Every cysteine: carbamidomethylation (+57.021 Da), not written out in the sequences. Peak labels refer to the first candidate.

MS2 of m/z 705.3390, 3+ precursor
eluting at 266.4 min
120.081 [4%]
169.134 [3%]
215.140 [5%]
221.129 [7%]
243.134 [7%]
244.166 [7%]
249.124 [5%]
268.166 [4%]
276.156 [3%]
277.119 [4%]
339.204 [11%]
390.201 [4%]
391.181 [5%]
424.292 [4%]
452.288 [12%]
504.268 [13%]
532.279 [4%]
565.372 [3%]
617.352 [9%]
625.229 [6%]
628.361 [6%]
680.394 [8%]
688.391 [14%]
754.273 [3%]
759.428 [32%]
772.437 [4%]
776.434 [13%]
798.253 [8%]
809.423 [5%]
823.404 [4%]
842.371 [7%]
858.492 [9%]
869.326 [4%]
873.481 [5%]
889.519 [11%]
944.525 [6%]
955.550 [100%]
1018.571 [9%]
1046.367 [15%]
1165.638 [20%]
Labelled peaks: 276.156 (y2), 391.181 (y3), 504.268 (y4), 617.352 (y5), 688.391 (y6), 759.428 (y7), 858.492 (y8), 955.550 (y9), 249.124 (b2), 625.229 (b5), 1046.367 (b8), 221.129 (a2), 268.166 (int. PVA), 339.204 (int. PVAA), 452.288 (int. PVAAI), 565.372 (int. PVAAII), 120.081 (immonium F)
Candidate: TFTDCFNCLPVAAIIDEK
ID confidence: very strong, 99%
Competing matches: nothing close
PTMs: only the fixed ones; Monoisotopic mass: 2112.9860 Da; Share of listed intensity explained: 63%; Bonds covered: 11 of 17; From protein: Serine/threonine-protein phosphatase (BN1205_094780, A0A0F7V4F1); Location: 150-167; Taxon: Toxoplasma gondii; Neutral mass: 2112.995 Da

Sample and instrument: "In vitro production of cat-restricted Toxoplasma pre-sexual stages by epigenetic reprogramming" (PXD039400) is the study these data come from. Organisms in this study: Homo sapiens and Toxoplasma gondii RH. Recorded for this sample: strain: RH AP2XII-1 mAID / AP2XI-2 mAID; material: infected human foreskin fibroblast cells; genotype: AP2XII-1 and AP2XI-2 conditional double knockdown (auxin-inducible degron); treatment: indole-3-acetic acid (AP2 depletion); time: 48 h; medium: DMEM with 10% fetal bovine serum. The protein sample was treated with trypsin for digestion. The peptides were measured on Q Exactive HF.